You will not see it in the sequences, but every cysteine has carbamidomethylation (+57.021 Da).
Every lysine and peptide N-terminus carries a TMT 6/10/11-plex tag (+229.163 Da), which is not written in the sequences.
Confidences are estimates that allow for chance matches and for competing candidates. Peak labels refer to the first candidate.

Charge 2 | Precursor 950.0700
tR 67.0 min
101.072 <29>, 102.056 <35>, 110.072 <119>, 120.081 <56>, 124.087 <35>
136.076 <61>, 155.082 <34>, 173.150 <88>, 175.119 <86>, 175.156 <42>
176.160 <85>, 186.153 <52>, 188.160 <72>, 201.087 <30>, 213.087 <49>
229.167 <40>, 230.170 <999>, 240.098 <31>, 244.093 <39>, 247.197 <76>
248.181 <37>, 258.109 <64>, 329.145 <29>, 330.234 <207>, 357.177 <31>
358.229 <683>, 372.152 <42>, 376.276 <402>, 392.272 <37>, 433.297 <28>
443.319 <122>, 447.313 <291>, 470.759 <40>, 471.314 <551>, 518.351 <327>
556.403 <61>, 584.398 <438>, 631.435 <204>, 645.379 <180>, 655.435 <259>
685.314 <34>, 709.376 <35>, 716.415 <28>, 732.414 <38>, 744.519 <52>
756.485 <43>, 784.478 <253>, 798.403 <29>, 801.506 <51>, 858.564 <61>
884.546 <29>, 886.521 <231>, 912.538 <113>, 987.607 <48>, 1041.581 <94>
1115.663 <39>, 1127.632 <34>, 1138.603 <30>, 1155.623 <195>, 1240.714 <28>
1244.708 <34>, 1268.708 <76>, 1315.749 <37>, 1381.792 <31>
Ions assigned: 376.276 = y1, 447.313 = y2, 518.351 = y3, 631.435 = y4, 744.519 = y5, 858.564 = y6, 987.607 = y7, 1115.663 = y8, 1244.708 = y9, 1315.749 = y10, 358.229 = b1, 471.314 = b2, 584.398 = b3, 655.435 = b4, 784.478 = b5, 912.538 = b6, 1041.581 = b7, 1155.623 = b8, 1268.708 = b9, 1381.792 = b10, 1138.603 = b8-17, 330.234 = a1, 443.319 = a2, 556.403 = a3, 756.485 = a5, 884.546 = a6, 1127.632 = a8, 1240.714 = a9, 201.087 = AE internal, 240.098 = EQ-18 internal, 244.093 = EN internal, 258.109 = EQ internal, 329.145 = AEQ internal, 357.177 = ENI internal, 372.152 = QEN internal, 101.072 = imm. Q, 102.056 = imm. E, 230.170 = cleaved tag
ID: QLLAEQENIIAAK
Probability correct: 99%
PTMs: only the fixed ones | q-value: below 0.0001 | Precursor neutral mass: 1898.125 Da | Order taken from the database: none

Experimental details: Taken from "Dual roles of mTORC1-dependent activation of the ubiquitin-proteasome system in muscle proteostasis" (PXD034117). The sample material stems from Mus musculus. Gastrocnemius or tibialis anterior lysed in SDC, trypsin digested, TMT 10-plex labeled, high-pH fractionated into 12 fractions; nanoLC (EASY-nLC 1000, C18, 90 min gradient) on Q Exactive HF, HCD. Experimental condition: material: skeletal muscle. Proteolysis: trypsin. The measurements were made on Q Exactive HF.